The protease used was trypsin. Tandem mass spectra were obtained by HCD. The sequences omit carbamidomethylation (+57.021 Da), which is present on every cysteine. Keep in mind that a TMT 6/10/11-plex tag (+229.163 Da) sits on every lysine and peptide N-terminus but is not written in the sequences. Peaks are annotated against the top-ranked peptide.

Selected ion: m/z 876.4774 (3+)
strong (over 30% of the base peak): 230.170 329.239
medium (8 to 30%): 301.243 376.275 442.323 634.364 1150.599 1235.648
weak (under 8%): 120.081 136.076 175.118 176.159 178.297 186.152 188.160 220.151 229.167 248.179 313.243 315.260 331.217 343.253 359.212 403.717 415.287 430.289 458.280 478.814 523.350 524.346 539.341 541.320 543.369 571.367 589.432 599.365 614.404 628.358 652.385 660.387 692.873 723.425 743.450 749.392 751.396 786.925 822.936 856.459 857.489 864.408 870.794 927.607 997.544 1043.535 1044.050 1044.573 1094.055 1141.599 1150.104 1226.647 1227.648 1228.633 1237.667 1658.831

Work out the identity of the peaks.
376.275 (y1+) | 634.364 (y3+) | 749.392 (y4+) | 864.408 (y5+) | 692.873 (y7++) | 1150.104 (y15++) | 329.239 (b1+) | 442.323 (b2+) | 543.369 (b3+) | 614.404 (b4+) | 743.450 (b5+) | 857.489 (b6+) | 997.544 (b13++) | 1141.599 (y15-NH3++) | 1226.647 (b9-NH3+) | 301.243 (a1+) | 870.794 (precursor-NH3+++) | 136.076 (immonium Y) | 230.170 (cleaved tag) | 1150.599 (y15++ iso1) | 1227.648 (b9-NH3+ iso1)

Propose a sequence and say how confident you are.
{"VLTAENLSWYKDDEEK": "99%"}

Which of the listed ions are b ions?
b1, b2, b3, b4, b5, b6 and b13.

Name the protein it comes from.
Dynamin-1 (DNM1, Q05193, Homo sapiens), residues 544 to 559 (shared; other genes: 1).

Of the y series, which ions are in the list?
y1, y3, y4, y5, y7 and y15.